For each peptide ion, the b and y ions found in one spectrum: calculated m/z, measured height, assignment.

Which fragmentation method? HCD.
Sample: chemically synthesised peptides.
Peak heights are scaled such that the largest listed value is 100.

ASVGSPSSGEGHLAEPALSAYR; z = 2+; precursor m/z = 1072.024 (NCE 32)
(159.08; 4) b2
(175.12; 13) y1
(258.14; 2) b3
(315.17; 4) b4
(338.18; 7) y2
(402.20; 4) b5
(409.22; 7) y3
(496.25; 20) y4
(609.34; 8) y5
(614.33; 4) y11++
(619.29; 3) b14++
(642.84; 2) y12++
(680.37; 4) y6
(707.36; 2) y13++
(735.87; 2) y14++
(777.43; 100) y7
(822.90; 4) y16++
(871.43; 69) y17++
(906.47; 32) y8
(914.94; 14) y18++
(916.40; 2) b11
(943.46; 16) y19++
(977.51; 57) y9
(992.99; 10) y20++
(1036.51; 7) y21++
(1053.46; 14) b12
(1090.59; 35) y10
(1166.54; 11) b13
(1227.65; 11) y11
(1237.58; 10) b14
(1284.67; 23) y12
(1366.62; 15) b15
(1413.71; 4) y13
(1470.73; 12) y14
(1557.77; 8) y15
(1644.80; 6) y16
(1647.80; 2) b18
(1741.85; 20) y17
(1828.88; 2) y18
(1885.90; 3) y19

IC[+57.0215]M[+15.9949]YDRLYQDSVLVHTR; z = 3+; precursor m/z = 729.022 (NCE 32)
(175.12; 91) y1
(207.12; 19) y3++
(256.65; 12) y4++
(274.12; 63) b2
(276.17; 18) y2
(313.19; 21) y5++
(413.23; 66) y3
(484.72; 14) b7++
(512.29; 74) y4
(625.38; 100) y5
(724.45; 35) y6
(743.91; 43) y12++
(801.42; 20) y13++
(811.48; 75) y7
(882.96; 76) y14++
(926.51; 72) y8
(955.45; 15) b15++
(956.47; 78) y15++
(968.43; 18) b7
(1036.49; 50) y16++
(1054.56; 28) y9

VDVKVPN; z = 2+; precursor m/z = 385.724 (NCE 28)
(133.06; 6) y1
(215.10; 25) b2
(230.11; 95) y2
(314.17; 2) b3
(329.18; 17) y3
(442.27; 100) b4
(457.28; 9) y4
(541.33; 7) b5
(671.37; 10) y6

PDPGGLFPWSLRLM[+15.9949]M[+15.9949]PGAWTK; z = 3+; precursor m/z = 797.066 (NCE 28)
(147.11; 9) y1
(213.09; 80) b2
(248.16; 8) y2
(367.16; 4) b4
(424.18; 6) b5
(434.24; 8) y3
(537.27; 15) b6
(659.35; 7) y6
(684.34; 12) b7
(711.87; 5) y12++
(853.43; 100) y14++
(926.97; 50) y15++
(983.51; 7) y16++
(1012.02; 18) y17++
(1040.53; 30) y18++
(1089.06; 83) y19++
(1146.57; 6) y20++

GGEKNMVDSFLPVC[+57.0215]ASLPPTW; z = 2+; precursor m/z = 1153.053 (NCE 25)
(403.20; 2) y3
(500.25; 100) y4
(613.33; 3) y5
(617.27; 1) b6
(716.34; 3) b7
(831.37; 3) b8
(846.89; 1) b16++
(903.43; 1) b17++
(918.40; 1) b9
(931.43; 2) y8
(951.96; 1) b18++
(1000.48; 1) b19++
(1030.50; 2) y9
(1031.51; 1) y18++
(1051.01; 2) b20++
(1065.47; 4) b10
(1127.56; 14) y10
(1178.55; 25) b11
(1240.64; 3) y11
(1374.67; 3) b13
(1534.70; 2) b14
(1605.74; 1) b15
(1692.77; 1) b16
(1805.86; 8) b17

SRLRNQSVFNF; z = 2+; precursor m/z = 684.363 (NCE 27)
(166.09; 35) y1
(244.14; 7) b2
(280.13; 45) y2
(378.22; 15) b6++
(427.20; 13) y3
(471.27; 22) b8++
(513.33; 8) b4
(544.80; 45) b9++
(601.82; 100) b10++
(1124.58; 19) y9

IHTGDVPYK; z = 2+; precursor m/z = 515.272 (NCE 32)
(147.11; 30) y1
(251.15; 86) b2
(310.18; 18) y2
(352.20; 8) b3
(360.69; 1) b7++
(407.23; 100) y3
(442.22; 1) b8++
(458.73; 58) y8++
(524.25; 11) b5
(621.32; 3) y5
(623.31; 27) b6
(678.35; 15) y6
(720.37; 1) b7
(779.39; 62) y7
(883.43; 3) b8
(916.45; 5) y8

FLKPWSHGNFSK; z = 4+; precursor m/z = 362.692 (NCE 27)
(147.11; 9) y1
(234.14; 9) y2
(261.16; 2) b2
(299.50; 2) b7+++
(345.17; 3) y6++
(353.84; 5) y9+++
(356.52; 1) b9+++
(381.21; 4) y3
(388.69; 4) y7++
(396.54; 10) y10+++
(434.23; 5) y11+++
(477.25; 2) b8++
(481.73; 10) y8++
(495.26; 2) y4
(530.25; 100) y9++
(534.27; 6) b9++
(552.28; 14) y5
(594.30; 6) y10++
(651.32; 1) b11++
(689.34; 8) y6
(776.37; 28) y7
(962.45; 9) y8

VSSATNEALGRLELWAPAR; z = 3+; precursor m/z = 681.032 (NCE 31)
(175.12; 6) y1
(187.11; 20) b2
(274.14; 1) b3
(343.21; 8) y3
(345.18; 2) b4
(414.25; 10) y4
(556.32; 3) y9++
(584.83; 19) y10++
(600.32; 12) b12++
(600.33; 12) y5
(641.37; 19) y11++
(676.89; 38) y12++
(689.31; 1) b7
(713.41; 10) y6
(741.41; 24) y13++
(798.44; 43) y14++
(842.45; 4) y7
(848.96; 62) y15++
(884.48; 32) y16++
(927.99; 100) y17++
(955.54; 3) y8
(971.51; 86) y18++
(1328.68; 1) b13

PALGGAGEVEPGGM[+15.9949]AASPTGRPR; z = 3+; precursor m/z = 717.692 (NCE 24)
(169.10; 51) b2
(282.18; 30) b3
(339.20; 10) b4
(396.22; 4) b5
(467.26; 19) b6
(635.82; 27) y13++
(653.33; 8) b8
(700.34; 20) y14++
(749.88; 18) y15++
(752.39; 6) b9
(814.40; 11) y16++
(842.91; 49) y17++
(878.43; 20) y18++
(881.44; 7) b10
(906.94; 29) y19++
(935.45; 100) y20++
(991.99; 68) y21++
(1027.51; 22) y22++

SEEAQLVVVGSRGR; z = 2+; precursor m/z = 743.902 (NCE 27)
(175.12; 12) y1
(217.08; 20) b2
(232.14; 14) y2
(346.12; 26) b3
(365.72; 3) y7++
(415.25; 5) y8++
(417.16; 20) b4
(471.80; 9) y9++
(475.27; 5) y4
(532.30; 16) y5
(535.83; 12) y10++
(545.22; 15) b5
(571.34; 91) y11++
(631.36; 20) y6
(635.86; 100) y12++
(658.30; 28) b6
(700.39; 7) y13++
(730.43; 36) y7
(757.37; 21) b7
(829.50; 27) y8
(856.44; 11) b8
(942.58; 16) y9
(1070.64; 8) y10
(1255.66; 4) b12
(1312.69; 5) b13